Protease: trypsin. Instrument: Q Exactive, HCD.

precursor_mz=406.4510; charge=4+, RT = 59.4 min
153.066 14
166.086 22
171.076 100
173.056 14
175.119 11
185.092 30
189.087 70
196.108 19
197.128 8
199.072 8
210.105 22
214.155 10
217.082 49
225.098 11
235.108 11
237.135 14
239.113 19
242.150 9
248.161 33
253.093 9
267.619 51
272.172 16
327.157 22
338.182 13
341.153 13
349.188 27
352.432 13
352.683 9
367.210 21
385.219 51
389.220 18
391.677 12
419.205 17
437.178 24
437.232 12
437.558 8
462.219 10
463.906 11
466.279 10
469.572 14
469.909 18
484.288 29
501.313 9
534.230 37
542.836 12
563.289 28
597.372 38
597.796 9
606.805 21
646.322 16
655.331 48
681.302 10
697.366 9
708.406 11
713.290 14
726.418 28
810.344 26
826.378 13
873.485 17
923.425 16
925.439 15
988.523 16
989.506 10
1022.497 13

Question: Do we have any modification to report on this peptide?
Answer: No modifications to list.

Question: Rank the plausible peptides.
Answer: TDPPSHDFELVHTK (99%)

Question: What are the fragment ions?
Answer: a2 189.087 | b2-18 199.072 | b2 217.082 | y2 248.161 | VHT internal 338.182 | y12(4+) 352.432 | y12(4+) iso1 352.683 | y3-18 367.210 | y3 385.219 | PPSH internal 419.205 | PSHD internal 437.178 | y4-18 466.279 | y12(3+) 469.572 | y12(3+) iso1 469.909 | y4 484.288 | PPSHD internal 534.230 | y9(2+) 563.289 | y5 597.372 | y10-18(2+) 597.796 | y10(2+) 606.805 | y11-18(2+) 646.322 | y11(2+) 655.331 | PPSHDF internal 681.302 | y6-18 708.406 | PSHDFE internal 713.290 | y6 726.418 | y7 873.485